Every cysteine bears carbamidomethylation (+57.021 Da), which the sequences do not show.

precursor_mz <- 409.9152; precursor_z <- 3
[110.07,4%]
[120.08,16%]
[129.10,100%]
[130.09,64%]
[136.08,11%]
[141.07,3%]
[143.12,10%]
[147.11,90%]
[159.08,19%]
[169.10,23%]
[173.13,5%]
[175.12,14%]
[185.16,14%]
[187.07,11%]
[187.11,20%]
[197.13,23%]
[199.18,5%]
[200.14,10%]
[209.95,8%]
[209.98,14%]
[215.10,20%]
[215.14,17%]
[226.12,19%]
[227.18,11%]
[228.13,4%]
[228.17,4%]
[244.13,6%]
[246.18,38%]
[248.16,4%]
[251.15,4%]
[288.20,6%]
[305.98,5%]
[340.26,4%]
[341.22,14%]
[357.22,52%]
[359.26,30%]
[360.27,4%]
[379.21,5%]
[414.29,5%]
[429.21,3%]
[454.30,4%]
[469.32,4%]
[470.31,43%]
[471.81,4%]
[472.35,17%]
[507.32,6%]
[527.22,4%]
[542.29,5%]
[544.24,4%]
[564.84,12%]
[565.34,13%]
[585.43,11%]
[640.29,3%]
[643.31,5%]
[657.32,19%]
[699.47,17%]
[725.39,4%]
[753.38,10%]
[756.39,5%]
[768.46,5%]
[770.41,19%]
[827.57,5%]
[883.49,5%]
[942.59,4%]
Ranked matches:
- VDADKNLILVK (very strong)
Calculated mass: 1226.7234 Da; Precursor error: +0.3 ppm; Matched intensity: 52%; Bonds covered: 10 of 10; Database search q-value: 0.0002; Taxon: Clostridioides difficile; Observed mass: 1226.724 Da; Residues the ladder does not order: none
Peak assignments:
129.10  y1-H2O
130.09  y1-NH3
147.11  y1
187.11  a2
215.10  b2
228.17  y2-H2O
246.18  y2
340.26  internal LIL
341.22  internal NLI
359.26  y3
414.29  y7++
429.21  internal ADKN
454.30  internal NLIL
469.32  internal KNLI
471.81  y8++
472.35  y4
507.32  y9++
564.84  y10++
565.34  y10++ isotope
585.43  y5
643.31  b6
699.47  y6
756.39  b7
827.57  y7
942.59  y8

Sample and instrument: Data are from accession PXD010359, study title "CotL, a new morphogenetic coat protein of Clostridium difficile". Sample species: Clostridioides difficile 630. Experimental condition: strain: 630; material: spores; extract: total spore proteins, urea 8 M. Enzymatic digestion was performed using trypsin. Instrument: Q Exactive HF, HCD.